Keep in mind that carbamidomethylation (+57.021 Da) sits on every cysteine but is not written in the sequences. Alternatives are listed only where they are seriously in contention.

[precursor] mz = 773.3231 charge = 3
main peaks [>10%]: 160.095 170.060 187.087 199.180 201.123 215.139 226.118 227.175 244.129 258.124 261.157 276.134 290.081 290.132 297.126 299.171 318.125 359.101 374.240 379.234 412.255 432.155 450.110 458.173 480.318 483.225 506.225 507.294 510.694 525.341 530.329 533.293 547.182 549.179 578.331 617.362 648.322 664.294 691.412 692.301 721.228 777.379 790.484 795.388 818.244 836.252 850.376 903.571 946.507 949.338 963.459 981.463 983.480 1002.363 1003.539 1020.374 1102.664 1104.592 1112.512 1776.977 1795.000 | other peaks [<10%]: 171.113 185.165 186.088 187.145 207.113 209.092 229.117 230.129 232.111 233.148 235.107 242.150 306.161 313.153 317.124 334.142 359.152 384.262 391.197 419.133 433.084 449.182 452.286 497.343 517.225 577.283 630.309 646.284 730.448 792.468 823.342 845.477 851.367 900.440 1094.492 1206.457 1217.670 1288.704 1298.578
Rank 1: CECVGDDIAWMWFDKDGTL
Assignment confidence: confident, 99%
Alternative assignments: none
Modified residues: only the fixed ones; Chemical formula: C101H144N24O33S3; Calculated monoisotopic mass: 2316.9490 Da; Error: -0.6 ppm; Explained intensity: 50%; Cleavages seen: 13 of 18; From protein: phosphoenolpyruvate carboxykinase (GTP) (NEMVEDRAFT_v1g166171, A7S417); Precursor neutral mass: 2316.947 Da; Residues the ladder does not order: C1-E2, G5-D6, K15-G17, T18-L19
What each peak is: internal DI-CO (201.123), y2-H2O (215.139), internal DI (229.117), internal AW-CO (230.129), y2 (233.148), internal DK (244.129), internal AW (258.124), b2 (290.081), internal WM-CO (290.132), internal WM (318.125), internal FDK (391.197), internal CVGD (432.155), internal WFD (449.182), b3 (450.110), internal FDKD (506.225), y5 (533.293), b4 (549.179), y6-H2O (630.309), y6 (648.322), b6 (721.228), y7-H2O (777.379), y7 (795.388), b7-H2O (818.244), b7 (836.252), b8 (949.338), y8-H2O (963.459), y8 (981.463), b9-H2O (1002.363), b9 (1020.374), y9-H2O (1094.492), y9 (1112.512), b10 (1206.457), y10 (1298.578)

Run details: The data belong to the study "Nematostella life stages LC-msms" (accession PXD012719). The sample was prepared from Nematostella vectensis. Enzyme: trypsin. Acquisition was done on Q Exactive. Peaks come from MaxQuant's processed lists, in which most multiply charged fragments are given as 1+.